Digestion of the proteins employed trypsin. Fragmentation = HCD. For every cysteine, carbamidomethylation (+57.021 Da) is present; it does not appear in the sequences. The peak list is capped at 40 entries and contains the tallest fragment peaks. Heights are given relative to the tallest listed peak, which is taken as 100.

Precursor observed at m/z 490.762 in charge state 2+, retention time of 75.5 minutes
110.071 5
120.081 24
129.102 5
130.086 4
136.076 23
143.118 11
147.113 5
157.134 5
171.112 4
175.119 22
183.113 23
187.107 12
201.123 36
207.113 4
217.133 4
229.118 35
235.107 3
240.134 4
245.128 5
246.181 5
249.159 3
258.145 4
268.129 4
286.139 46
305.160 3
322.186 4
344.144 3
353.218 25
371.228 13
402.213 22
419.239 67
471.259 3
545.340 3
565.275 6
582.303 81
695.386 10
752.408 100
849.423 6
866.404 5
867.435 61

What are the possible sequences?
{"LN(+0.98)GLYPFR": 0.99}

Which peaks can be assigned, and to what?
175.119 (y1), 322.186 (y2), 419.239 (y3), 582.303 (y4), 695.386 (y5), 752.408 (y6), 867.435 (y7), 229.118 (b2), 286.139 (b3), 305.160 (y2-NH3), 402.213 (y3-NH3), 565.275 (y4-NH3), 268.129 (b3-H2O), 201.123 (a2), 258.145 (a3), 143.118 (int. GL-CO), 171.112 (int. GL), 217.133 (int. PF-CO), 245.128 (int. PF), 120.081 (Imm-F), 136.076 (Imm-Y)

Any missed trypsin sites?
None.

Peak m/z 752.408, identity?
m/z 752.408 is y6: the last 6 residues (GLYPFR), charge 1+.

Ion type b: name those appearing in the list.
b2 and b3.